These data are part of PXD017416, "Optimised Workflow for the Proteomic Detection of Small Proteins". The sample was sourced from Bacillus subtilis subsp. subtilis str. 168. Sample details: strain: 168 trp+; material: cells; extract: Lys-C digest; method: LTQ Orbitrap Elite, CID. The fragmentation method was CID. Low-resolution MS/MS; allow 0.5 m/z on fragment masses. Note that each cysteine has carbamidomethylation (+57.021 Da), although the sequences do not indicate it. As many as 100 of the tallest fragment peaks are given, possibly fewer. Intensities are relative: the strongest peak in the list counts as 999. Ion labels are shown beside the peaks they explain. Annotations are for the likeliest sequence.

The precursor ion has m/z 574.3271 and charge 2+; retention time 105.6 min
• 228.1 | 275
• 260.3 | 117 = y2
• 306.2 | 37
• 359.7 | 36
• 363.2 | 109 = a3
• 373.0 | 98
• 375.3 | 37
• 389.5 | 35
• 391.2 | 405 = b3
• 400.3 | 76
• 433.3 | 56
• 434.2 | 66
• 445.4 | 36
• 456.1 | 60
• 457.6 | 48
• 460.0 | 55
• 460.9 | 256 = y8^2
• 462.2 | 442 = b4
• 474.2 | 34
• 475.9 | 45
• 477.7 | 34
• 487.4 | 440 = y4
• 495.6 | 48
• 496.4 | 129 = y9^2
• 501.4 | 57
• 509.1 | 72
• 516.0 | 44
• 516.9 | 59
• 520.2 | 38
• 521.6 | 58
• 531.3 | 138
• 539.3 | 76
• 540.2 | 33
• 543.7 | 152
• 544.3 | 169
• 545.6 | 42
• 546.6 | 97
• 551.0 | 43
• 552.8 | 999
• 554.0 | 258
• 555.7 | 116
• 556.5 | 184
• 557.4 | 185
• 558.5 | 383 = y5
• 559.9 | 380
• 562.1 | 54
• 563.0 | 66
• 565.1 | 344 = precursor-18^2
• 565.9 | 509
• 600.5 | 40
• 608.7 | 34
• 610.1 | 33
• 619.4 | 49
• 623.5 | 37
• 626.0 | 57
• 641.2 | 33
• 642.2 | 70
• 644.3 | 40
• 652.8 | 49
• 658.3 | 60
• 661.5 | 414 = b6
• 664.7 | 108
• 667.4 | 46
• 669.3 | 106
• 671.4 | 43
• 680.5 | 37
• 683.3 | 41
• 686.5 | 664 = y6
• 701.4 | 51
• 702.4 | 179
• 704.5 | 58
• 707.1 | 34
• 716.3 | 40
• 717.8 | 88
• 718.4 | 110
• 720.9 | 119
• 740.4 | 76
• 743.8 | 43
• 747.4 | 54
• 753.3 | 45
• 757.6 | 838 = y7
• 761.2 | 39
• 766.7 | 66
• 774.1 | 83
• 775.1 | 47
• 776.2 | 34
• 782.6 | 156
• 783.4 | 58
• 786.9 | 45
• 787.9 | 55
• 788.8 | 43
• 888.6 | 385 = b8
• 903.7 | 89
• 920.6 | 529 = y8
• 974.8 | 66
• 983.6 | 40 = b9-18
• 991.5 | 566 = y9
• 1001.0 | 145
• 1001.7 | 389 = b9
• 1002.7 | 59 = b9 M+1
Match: (carb)-IAYAQANLLK
Est. probability: 0.90
Modifications: carbamylation on the N-terminus; Calculated mass: 1146.6397 Da; Error: -0.1 ppm; Matched intensity: 46%; Backbone bonds with an ion: 8 of 9; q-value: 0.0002; Protein match: Uncharacterized protein YtxK (ytxK, P37876); Protein's organism: Bacillus subtilis; Order not shown by the fragments: N7-L8